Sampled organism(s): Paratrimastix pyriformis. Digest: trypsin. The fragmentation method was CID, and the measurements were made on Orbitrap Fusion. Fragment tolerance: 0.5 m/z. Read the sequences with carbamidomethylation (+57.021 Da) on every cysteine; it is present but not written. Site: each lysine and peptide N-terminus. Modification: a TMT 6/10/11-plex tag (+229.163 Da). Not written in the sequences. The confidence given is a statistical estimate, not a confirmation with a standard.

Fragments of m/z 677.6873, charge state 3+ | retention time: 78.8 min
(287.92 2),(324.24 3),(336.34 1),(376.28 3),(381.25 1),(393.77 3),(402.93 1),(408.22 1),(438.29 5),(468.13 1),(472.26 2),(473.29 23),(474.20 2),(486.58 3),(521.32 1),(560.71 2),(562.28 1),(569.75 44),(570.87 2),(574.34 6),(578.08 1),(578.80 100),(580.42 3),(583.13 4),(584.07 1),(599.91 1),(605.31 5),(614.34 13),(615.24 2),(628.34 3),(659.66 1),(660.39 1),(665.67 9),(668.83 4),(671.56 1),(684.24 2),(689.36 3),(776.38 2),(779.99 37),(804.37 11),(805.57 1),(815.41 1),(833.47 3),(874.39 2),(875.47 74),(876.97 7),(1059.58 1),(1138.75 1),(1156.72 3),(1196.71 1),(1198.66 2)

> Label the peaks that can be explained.
y1 +K at 376.28, y2 +P at 473.29, y3 +T at 574.34, y4 +D at 689.36, y5 +S at 776.38, y6 +G at 833.47, y8 +PE at 1059.58, y9 +P at 1156.72, y9^2+ at 578.80, y10^2+ +A at 614.34, b5 at 804.37, b6 +A at 875.47, b10^2+ at 628.34, b13^2+ +SDT at 779.99, y9-18^2+ at 569.75, y10-18^2+ at 605.31, y2 iso1 at 474.20

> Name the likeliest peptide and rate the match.
VECSVAPPEGSDTPK - 0.99

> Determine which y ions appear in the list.
y1, y2, y3, y4, y5, y6, y8, y9 and y10.

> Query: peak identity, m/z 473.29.
m/z: 473.29 | Ion: y2 | Description: the last 2 residues (PK), charge 1+

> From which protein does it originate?
Microtubule-associated protein (PAPYR_2666, A0ABQ8UT06), residues 1104 to 1118.

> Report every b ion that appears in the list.
b5, b6, b10 and b13.